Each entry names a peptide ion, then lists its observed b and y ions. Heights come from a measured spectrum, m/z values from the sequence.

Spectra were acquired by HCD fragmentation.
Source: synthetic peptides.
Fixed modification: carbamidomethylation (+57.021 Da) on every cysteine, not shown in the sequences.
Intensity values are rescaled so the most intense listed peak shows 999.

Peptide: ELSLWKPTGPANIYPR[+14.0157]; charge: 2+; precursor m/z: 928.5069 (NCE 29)
243.134 = 30 = b2
286.187 = 30 = y2
330.166 = 70 = b3
443.250 = 90 = b4
550.298 = 30 = y10(2+)
614.346 = 130 = y11(2+)
629.329 = 130 = b5
707.385 = 30 = y12(2+)
757.424 = 20 = b6
807.444 = 40 = y14(2+)
844.468 = 20 = y7
854.477 = 10 = b7
901.489 = 40 = y8
1002.537 = 20 = y9
1099.589 = 999 = y10
1227.684 = 120 = y11
1413.764 = 40 = y12

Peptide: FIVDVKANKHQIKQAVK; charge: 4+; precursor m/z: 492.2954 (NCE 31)
147.113 = 999 = y1
246.181 = 180 = y2
261.160 = 460 = b2
317.218 = 120 = y3
360.228 = 30 = b3
407.761 = 30 = y7(2+)
445.277 = 130 = y4
464.953 = 230 = y12(3+)
476.290 = 310 = y8(2+)
497.975 = 609 = y13(3+)
536.318 = 390 = y14(3+)
540.338 = 100 = y9(2+)
569.341 = 879 = y15(3+)
573.372 = 190 = y5
574.333 = 90 = b15(3+)
597.359 = 120 = y10(2+)
607.035 = 140 = y16(3+)
632.878 = 689 = y11(2+)
640.859 = 80 = b11(2+)
686.456 = 160 = y6
696.925 = 519 = y12(2+)
746.460 = 190 = y13(2+)
803.973 = 310 = y14(2+)
814.515 = 170 = y7
853.507 = 60 = y15(2+)
951.573 = 140 = y8

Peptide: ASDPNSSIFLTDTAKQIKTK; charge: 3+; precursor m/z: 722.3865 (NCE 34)
147.113 = 584 = y1
159.076 = 255 = b2
248.160 = 436 = y2
274.103 = 170 = b3
371.156 = 85 = b4
376.255 = 287 = y3
459.293 = 170 = y8(2+)
489.340 = 202 = y4
516.806 = 96 = y9(2+)
567.330 = 330 = y10(2+)
617.398 = 149 = y5
623.872 = 159 = y11(2+)
697.406 = 712 = y12(2+)
745.493 = 106 = y6
753.948 = 351 = y13(2+)
797.464 = 308 = y14(2+)
840.980 = 617 = y15(2+)
898.002 = 574 = y16(2+)
917.578 = 266 = y8
946.528 = 999 = y17(2+)
1032.605 = 266 = y9
1133.652 = 680 = y10
1246.737 = 287 = y11
1393.805 = 393 = y12

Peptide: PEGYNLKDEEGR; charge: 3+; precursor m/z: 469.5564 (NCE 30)
175.119 = 250 = y1
227.103 = 230 = b2
232.140 = 230 = y2
284.124 = 50 = b3
361.183 = 120 = y3
367.177 = 60 = y6(2+)
423.719 = 30 = y7(2+)
447.187 = 40 = b4
459.222 = 40 = b8(2+)
480.741 = 150 = y8(2+)
490.226 = 280 = y4
561.230 = 130 = b5
590.783 = 679 = y10(2+)
605.253 = 999 = y5
655.305 = 769 = y11(2+)
674.314 = 50 = b6
733.348 = 390 = y6
846.432 = 120 = y7
960.474 = 120 = y8

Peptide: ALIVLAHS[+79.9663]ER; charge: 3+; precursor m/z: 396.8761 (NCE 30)
175.119 = 759 = y1
185.128 = 999 = b2
298.213 = 180 = b3
304.162 = 619 = y2
304.613 = 939 = y4(2+)
340.132 = 689 = y5(2+)
396.674 = 829 = y6(2+)
446.208 = 759 = y7(2+)
471.160 = 210 = y3
502.750 = 220 = y8(2+)
608.219 = 190 = y4
679.256 = 549 = y5
792.340 = 639 = y6
891.408 = 130 = y7

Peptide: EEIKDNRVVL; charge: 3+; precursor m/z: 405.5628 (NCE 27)
132.102 = 999 = y1
231.170 = 152 = y2
259.092 = 65 = b2
422.256 = 456 = y7(2+)
443.225 = 87 = b7(2+)
478.798 = 217 = y8(2+)
486.340 = 65 = y4
492.759 = 65 = b8(2+)
542.293 = 43 = b9(2+)
543.319 = 43 = y9(2+)
600.383 = 109 = y5
715.410 = 304 = y6
843.505 = 65 = y7

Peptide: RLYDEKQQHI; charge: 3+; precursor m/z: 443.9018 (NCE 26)
132.102 = 80 = y1
269.161 = 100 = y2
270.192 = 30 = b2
327.190 = 90 = y5(2+)
391.711 = 420 = y6(2+)
397.219 = 30 = y3
433.256 = 50 = b3
467.243 = 30 = b7(2+)
525.278 = 110 = y4
531.272 = 110 = b8(2+)
548.283 = 999 = b4
599.802 = 410 = b9(2+)
653.373 = 30 = y5
677.325 = 200 = b5
805.420 = 50 = b6

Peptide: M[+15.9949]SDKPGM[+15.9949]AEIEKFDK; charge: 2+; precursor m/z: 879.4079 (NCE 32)
147.113 = 485 = y1
235.075 = 771 = b2
262.140 = 599 = y2
350.102 = 771 = b3
409.208 = 771 = y3
478.197 = 171 = b4
490.197 = 114 = b9(2+)
537.303 = 542 = y4
575.249 = 86 = b5
640.813 = 200 = y11(2+)
666.346 = 342 = y5
704.861 = 485 = y12(2+)
748.842 = 114 = b13(2+)
762.374 = 143 = y13(2+)
779.430 = 200 = y6
805.890 = 200 = y14(2+)
806.355 = 400 = b14(2+)
979.509 = 171 = y8
1092.470 = 114 = b10
1183.566 = 114 = y10
1280.619 = 999 = y11

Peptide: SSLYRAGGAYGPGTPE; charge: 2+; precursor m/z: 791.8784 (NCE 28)
148.060 = 10 = y1
245.113 = 999 = y2
346.161 = 30 = y3
500.235 = 70 = y5
542.265 = 10 = b11(2+)
557.257 = 50 = y6
607.320 = 30 = b5
619.302 = 30 = b13(2+)
669.826 = 60 = b14(2+)
678.357 = 20 = b6
720.320 = 10 = y7
735.378 = 20 = b7
791.357 = 50 = y8
792.400 = 40 = b8
863.437 = 70 = b9
1026.500 = 140 = b10
1083.522 = 180 = b11
1237.596 = 30 = b13
1295.601 = 20 = y13
1338.644 = 290 = b14